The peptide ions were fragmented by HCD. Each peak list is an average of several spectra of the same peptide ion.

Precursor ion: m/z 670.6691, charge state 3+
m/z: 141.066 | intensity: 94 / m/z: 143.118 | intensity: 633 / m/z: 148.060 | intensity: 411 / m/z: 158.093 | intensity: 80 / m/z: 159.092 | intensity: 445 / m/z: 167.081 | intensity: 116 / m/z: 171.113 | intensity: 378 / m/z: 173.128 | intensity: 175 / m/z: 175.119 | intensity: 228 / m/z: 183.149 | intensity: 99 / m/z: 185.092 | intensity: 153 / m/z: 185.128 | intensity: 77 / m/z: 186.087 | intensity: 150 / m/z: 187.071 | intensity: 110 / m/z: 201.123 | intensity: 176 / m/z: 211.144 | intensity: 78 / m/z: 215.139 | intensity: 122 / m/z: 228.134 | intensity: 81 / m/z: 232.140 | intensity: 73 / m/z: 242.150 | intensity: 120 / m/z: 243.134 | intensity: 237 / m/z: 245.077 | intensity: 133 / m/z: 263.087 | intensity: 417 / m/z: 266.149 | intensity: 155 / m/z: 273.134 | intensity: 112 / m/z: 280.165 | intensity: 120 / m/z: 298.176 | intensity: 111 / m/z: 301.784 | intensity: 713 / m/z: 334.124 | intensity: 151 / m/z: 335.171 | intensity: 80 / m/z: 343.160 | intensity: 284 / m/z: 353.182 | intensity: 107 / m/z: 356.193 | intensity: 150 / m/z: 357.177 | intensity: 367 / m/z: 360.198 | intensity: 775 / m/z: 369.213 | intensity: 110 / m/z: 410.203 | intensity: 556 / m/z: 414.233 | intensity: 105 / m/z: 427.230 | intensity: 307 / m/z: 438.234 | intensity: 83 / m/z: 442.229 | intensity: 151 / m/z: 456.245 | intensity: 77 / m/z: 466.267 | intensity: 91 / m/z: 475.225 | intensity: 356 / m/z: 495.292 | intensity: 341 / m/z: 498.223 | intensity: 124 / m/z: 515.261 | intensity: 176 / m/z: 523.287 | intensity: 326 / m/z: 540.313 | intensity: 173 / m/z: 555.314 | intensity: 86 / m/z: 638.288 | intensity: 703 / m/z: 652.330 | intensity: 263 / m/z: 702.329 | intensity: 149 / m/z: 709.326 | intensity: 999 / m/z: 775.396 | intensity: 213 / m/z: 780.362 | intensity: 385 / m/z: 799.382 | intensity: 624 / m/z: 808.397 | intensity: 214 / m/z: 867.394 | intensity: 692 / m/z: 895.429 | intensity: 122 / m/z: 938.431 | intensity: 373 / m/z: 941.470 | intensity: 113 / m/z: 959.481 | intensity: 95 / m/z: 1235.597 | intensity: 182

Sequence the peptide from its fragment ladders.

Precursor neutral mass is 2008.985 Da (m/z 670.6691, charge state 3+).

Start at 19.018 (water plus a proton) and follow the y series from the C-terminus:
y1 175.119: +156.101 = R
y2 232.140: +57.021 = G
y3 360.198: +128.058 = Q
y4 475.225: +115.027 = D
y5 638.288: +163.063 = Y
y6 709.326: +71.038 = A
y7 780.362: +71.036 = A
y8 867.394: +87.032 = S
y9 938.431: +71.037 = A
y? 1235.597: +297.166 = a gap (residues unknown)
Gap between the last y ion and the whole peptide (MH+): 774.40 = a gap (residues unknown)

We read the b series from the N-terminus, starting from a proton (1.007):
b2 171.113: +170.106 = a mass that would fit A + V, or G + L/I
b3 228.134: +57.021 = G
b4 343.160: +115.026 = D
b5 442.229: +99.069 = V
b6 555.314: +113.085 = L/I
b8 775.396: +220.082 = a mass that would fit G + Y
b10 959.481: +184.085 = a mass that would fit P + S

Joining the ladders at b 959.481 and y 938.431: 113.09 = L/I

Together the steps give <170.106>GDVL<220.082><184.085>LASAAYDQGR, with each open stretch written as its mass. L is written for L/I.

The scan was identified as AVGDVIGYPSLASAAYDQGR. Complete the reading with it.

The gap of 170.106 is AV, calculated 170.106.
The gap of 220.082 is GY, calculated 220.085.
The gap of 184.085 is PS, calculated 184.085.
Calculated mass 2008.985 Da; observed 2008.985 Da.

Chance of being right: 99%
Explained peaks:
143.118 a_2
158.093 y_1-NH3
167.081 int(PS-H2O)
171.113 b_2
173.128 int(SL-CO)
175.119 y_1
185.092 int(PS)
185.128 int(LA)
186.087 int(QG)
201.123 int(SL)
228.134 b_3
232.140 y_2
280.165 int(PSL-H2O)
298.176 int(PSL)
343.160 b_4
360.198 y_3
369.213 int(PSLA)
414.233 a_5
442.229 b_5
456.245 int(PSLAS)
475.225 y_4
555.314 b_6
638.288 y_5
709.326 y_6
775.396 b_8
780.362 y_7
867.394 y_8
938.431 y_9
941.470 b_10-H2O
959.481 b_10
1235.597 y_12